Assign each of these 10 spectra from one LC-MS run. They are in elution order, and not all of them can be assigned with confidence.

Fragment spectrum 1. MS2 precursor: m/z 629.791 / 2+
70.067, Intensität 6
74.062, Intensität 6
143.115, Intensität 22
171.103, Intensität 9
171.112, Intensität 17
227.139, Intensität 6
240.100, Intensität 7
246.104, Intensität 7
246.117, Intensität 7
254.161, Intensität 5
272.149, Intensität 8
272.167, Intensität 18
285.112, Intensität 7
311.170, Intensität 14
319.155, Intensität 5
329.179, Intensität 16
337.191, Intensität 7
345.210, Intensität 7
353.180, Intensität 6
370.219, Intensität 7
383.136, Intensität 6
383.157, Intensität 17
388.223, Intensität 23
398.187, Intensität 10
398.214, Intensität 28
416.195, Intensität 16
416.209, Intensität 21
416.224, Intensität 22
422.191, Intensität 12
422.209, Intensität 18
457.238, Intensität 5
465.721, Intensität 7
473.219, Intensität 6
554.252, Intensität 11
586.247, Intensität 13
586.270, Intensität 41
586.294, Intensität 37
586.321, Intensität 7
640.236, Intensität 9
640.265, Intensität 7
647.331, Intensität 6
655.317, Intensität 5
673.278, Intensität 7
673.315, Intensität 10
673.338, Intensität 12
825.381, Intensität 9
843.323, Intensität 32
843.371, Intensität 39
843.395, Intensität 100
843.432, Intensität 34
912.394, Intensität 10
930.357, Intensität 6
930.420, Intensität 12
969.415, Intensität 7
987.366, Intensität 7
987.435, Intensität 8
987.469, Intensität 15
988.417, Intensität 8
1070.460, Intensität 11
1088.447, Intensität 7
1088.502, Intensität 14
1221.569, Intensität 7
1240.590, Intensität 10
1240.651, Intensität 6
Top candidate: SAGSLDAQPGAER
Estimated confidence: 25%
Measured neutral mass: 1257.567 Da
Labelled peaks:
329.18,y6^2+
843.40,y8
422.21,y8^2+
586.29,y12^2+
416.21,b5
825.38,y8-H2O
285.11,b4-H2O
398.21,b5-H2O
388.22,a5
70.07,immonium P

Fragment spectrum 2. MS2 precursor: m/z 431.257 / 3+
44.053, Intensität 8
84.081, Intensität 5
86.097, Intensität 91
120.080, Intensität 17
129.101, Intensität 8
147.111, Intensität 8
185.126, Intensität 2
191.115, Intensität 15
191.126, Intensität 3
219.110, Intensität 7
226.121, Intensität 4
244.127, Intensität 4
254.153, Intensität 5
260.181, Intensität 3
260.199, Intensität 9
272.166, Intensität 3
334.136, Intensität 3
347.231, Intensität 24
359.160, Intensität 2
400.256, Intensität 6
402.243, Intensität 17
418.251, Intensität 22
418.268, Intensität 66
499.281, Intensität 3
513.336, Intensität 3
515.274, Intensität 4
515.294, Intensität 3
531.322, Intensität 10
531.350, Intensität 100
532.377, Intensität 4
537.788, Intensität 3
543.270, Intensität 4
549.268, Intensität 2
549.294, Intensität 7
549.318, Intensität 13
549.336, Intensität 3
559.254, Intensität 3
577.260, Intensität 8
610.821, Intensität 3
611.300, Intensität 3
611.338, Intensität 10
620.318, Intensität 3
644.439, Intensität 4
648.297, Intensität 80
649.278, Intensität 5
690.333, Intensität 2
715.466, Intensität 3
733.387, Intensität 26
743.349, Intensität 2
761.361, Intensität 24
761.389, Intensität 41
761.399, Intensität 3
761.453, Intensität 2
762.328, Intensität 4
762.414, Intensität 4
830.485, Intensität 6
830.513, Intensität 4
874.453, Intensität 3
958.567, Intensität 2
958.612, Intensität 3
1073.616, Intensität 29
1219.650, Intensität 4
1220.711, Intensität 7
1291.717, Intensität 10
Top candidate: not identified
Measured neutral mass: 1290.749 Da

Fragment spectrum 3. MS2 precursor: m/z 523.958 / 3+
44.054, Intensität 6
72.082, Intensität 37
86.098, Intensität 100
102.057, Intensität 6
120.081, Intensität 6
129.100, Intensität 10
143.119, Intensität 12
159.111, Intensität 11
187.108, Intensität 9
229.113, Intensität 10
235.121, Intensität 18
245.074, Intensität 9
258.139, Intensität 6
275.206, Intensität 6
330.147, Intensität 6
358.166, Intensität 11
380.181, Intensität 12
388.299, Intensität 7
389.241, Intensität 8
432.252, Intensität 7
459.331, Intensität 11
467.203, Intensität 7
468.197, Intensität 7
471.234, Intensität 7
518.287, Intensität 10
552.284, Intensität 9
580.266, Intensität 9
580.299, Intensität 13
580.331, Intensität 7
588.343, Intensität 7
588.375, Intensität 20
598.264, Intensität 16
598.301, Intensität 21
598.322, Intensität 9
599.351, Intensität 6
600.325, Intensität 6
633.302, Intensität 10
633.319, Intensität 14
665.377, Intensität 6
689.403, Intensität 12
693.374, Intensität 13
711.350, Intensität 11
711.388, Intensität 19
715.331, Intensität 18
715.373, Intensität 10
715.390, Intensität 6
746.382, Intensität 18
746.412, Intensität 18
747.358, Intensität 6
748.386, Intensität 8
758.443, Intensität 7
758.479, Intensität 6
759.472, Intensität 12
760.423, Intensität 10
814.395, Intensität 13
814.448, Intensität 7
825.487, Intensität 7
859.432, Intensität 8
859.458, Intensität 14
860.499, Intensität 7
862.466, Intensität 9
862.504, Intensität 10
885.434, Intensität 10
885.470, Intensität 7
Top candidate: HPYSIILLDEIEK
Estimated confidence: 95%
Molecular formula: C73H116N16O22
Theoretical neutral mass: 1568.8450 Da
Measured neutral mass: 1568.852 Da
Labelled peaks:
389.24,y3
518.29,y4
633.30,y5
746.38,y6
859.46,y7
235.12,b2
598.30,b5
711.39,b6
129.10,y1-H2O
258.14,y2-H2O
380.18,b3-H2O
467.20,b4-H2O
580.30,b5-H2O
693.37,b6-H2O
358.17,int. LDE
86.10,immonium L/I
102.06,immonium E

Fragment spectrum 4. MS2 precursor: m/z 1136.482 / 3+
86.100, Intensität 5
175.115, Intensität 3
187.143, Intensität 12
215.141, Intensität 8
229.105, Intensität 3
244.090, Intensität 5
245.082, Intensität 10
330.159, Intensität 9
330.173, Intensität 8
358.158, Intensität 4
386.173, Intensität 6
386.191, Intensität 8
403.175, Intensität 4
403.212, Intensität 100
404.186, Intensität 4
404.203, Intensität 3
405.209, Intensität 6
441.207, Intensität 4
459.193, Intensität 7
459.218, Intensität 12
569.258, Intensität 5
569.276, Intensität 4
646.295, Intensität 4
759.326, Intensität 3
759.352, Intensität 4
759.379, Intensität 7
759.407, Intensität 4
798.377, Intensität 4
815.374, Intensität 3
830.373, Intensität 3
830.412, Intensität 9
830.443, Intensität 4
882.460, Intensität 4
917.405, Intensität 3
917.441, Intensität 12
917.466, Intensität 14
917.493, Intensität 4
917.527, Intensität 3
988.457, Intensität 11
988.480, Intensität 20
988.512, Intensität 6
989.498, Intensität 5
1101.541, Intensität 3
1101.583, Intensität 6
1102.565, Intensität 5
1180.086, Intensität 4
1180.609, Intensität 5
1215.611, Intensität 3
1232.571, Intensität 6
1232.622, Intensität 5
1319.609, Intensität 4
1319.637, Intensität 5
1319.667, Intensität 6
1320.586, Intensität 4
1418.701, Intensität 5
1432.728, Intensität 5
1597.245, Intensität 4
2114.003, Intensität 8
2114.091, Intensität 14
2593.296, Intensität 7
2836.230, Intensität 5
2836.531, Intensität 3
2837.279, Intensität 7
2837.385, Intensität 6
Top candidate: unassigned
Measured neutral mass: 3406.424 Da

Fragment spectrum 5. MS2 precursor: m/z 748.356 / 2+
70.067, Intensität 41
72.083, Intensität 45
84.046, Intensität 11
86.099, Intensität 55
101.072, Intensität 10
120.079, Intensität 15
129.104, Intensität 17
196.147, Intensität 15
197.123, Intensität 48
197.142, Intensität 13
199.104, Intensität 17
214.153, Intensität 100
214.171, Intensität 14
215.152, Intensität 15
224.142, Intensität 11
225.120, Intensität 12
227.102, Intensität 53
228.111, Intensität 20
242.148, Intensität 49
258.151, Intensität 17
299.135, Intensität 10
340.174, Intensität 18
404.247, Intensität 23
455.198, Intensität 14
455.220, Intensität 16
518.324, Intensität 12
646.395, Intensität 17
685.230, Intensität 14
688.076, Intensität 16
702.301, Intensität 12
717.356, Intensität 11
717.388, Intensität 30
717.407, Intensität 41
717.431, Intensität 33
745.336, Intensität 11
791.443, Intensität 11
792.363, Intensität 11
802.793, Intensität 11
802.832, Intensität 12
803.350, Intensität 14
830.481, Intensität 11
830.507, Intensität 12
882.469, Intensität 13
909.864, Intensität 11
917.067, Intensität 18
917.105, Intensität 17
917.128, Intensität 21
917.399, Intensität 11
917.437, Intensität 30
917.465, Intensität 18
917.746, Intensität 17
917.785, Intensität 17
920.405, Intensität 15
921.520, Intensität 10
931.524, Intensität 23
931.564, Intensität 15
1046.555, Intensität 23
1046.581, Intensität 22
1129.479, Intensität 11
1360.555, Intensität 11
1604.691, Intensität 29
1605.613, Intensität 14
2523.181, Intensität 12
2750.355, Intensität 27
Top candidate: unknown
Measured neutral mass: 1494.697 Da

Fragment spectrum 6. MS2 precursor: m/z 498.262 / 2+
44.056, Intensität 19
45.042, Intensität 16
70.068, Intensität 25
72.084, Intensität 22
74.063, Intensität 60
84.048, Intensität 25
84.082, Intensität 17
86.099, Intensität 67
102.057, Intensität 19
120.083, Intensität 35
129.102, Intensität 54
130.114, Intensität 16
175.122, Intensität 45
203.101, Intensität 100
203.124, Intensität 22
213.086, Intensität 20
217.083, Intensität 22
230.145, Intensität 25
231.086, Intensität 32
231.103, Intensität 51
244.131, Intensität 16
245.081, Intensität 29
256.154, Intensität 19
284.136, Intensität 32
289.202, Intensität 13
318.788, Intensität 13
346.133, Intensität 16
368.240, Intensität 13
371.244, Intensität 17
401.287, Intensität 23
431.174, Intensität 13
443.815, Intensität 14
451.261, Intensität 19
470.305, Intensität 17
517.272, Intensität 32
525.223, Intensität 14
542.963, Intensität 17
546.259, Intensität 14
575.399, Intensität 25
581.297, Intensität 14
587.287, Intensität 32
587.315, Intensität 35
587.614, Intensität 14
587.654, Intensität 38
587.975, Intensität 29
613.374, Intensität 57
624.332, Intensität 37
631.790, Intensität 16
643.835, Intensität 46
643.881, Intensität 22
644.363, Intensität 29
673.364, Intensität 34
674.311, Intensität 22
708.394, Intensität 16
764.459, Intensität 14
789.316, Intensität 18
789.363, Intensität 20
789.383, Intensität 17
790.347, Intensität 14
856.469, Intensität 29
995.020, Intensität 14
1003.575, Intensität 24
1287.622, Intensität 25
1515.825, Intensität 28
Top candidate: unidentified
Measured neutral mass: 994.509 Da

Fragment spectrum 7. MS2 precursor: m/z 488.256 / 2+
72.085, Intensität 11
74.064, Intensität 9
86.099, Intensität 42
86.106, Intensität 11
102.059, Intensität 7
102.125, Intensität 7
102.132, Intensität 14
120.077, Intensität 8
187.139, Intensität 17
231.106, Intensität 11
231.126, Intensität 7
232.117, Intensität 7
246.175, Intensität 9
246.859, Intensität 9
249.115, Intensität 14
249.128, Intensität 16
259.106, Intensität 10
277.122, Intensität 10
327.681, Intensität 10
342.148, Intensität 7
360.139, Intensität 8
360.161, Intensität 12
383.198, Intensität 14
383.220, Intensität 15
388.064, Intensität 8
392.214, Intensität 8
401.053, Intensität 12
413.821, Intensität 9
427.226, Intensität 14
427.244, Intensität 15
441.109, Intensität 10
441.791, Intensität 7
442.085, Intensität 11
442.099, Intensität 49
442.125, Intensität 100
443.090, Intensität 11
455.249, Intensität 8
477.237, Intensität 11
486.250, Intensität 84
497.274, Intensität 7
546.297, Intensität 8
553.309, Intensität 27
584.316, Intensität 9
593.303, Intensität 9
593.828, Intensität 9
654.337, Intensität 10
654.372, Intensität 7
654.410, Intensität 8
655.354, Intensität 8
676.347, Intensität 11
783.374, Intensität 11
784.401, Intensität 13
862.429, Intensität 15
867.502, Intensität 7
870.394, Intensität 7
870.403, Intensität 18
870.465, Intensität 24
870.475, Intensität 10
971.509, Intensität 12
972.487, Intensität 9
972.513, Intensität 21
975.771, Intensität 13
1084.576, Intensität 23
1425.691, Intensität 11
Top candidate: no confident match
Measured neutral mass: 974.497 Da

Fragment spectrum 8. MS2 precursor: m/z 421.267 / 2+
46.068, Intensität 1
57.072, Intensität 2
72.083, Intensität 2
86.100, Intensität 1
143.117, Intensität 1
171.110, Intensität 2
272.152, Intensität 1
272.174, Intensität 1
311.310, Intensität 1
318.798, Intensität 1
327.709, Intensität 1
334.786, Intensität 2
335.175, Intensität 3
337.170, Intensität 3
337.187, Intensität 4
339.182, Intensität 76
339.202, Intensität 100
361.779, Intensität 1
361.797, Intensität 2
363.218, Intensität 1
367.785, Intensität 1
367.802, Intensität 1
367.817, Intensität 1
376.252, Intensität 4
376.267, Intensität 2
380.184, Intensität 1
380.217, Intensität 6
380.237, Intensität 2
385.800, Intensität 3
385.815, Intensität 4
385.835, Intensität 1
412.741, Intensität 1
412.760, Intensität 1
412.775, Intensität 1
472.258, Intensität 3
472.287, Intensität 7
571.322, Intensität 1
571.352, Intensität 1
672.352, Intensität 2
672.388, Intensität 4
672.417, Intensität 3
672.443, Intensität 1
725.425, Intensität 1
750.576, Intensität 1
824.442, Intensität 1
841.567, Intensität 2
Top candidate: unknown
Measured neutral mass: 840.519 Da

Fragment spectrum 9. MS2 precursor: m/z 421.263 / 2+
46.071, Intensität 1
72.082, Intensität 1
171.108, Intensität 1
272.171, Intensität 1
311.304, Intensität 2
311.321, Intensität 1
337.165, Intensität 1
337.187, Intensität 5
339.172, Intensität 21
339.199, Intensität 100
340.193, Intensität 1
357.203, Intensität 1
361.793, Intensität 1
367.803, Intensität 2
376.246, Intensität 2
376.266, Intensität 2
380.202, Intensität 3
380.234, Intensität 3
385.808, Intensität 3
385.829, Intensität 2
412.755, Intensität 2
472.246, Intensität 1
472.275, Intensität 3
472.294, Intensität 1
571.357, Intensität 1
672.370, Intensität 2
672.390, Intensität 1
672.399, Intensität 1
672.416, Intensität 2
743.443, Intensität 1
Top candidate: not identified
Measured neutral mass: 840.511 Da

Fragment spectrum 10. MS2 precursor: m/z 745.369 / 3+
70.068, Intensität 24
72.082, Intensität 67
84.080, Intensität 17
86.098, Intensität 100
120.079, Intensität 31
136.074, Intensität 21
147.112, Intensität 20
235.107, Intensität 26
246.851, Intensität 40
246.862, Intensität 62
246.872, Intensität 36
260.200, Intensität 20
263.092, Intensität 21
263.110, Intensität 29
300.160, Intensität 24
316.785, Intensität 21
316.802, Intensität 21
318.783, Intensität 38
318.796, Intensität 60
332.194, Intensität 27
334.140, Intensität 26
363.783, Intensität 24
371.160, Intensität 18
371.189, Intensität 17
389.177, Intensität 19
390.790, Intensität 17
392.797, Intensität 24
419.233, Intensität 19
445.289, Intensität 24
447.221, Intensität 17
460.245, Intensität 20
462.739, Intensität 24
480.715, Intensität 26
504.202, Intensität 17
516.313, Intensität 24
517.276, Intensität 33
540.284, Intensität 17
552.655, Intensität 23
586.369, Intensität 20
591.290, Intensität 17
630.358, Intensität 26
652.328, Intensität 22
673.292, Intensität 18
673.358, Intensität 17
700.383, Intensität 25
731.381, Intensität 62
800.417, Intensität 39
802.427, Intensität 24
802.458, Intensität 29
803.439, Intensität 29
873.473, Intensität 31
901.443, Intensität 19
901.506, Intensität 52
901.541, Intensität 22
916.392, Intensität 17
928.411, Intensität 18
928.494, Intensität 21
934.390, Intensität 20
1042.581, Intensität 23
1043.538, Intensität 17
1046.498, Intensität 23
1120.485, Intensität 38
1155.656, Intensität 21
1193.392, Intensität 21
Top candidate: SGETEDTTIADLVVATNAGQIK with an M+1 precursor
Estimated confidence: 90%
Molecular formula: C93H157N25O38
Theoretical neutral mass: 2232.1121 Da
Measured neutral mass: 2233.085 Da (M+1 peak)
Labelled peaks:
147.11,y1
260.20,y2
445.29,y4
516.31,y5
630.36,y6
731.38,y7
802.43,y8
901.51,y9
504.20,b5
934.39,b9
1120.49,b11
916.39,b9-H2O
300.16,int. IAD
72.08,immonium V
84.08,immonium K-NH3
86.10,immonium L/I
803.44,y8 M+1

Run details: Digestion enzyme: trypsin. Analysis was carried out on TripleTOF 5600.